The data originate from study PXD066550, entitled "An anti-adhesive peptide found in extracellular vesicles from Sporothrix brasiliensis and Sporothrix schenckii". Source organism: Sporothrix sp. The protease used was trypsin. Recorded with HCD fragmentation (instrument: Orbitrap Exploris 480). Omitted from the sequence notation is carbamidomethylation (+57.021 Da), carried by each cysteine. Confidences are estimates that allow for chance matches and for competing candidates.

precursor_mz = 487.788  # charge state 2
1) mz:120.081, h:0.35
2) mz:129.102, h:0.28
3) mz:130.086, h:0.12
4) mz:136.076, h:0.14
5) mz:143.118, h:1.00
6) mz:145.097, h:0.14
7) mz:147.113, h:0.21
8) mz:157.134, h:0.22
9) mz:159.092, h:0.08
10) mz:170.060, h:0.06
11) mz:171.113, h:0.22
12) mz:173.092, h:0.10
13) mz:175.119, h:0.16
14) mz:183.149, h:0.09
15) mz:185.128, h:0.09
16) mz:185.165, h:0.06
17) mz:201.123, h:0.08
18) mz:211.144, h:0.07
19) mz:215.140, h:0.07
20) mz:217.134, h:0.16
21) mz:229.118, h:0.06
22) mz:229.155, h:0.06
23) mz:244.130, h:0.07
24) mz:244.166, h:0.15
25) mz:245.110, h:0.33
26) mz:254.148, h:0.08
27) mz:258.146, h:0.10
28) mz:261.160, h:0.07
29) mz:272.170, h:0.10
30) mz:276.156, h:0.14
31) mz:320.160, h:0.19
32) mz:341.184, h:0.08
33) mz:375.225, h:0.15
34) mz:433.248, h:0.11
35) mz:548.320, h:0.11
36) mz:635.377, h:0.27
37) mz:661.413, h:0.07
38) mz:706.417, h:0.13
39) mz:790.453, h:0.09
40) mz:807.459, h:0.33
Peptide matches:
1. ALEIYIPR: very strong, 98%
Chemical formula: C46H75N11O12; Calculated monoisotopic mass: 973.5597 Da; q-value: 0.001; Measured neutral mass: 973.561 Da; Residues the ladder does not order: A1-L2, Y5-I6
Annotated peaks:
m/z 175.119: y1 +R
m/z 272.170: y2 +P
m/z 548.320: y4 +YI
m/z 661.413: y5 +I
m/z 790.453: y6 +E
m/z 185.128: b2 +AL
m/z 157.134: a2
m/z 136.076: imm. Y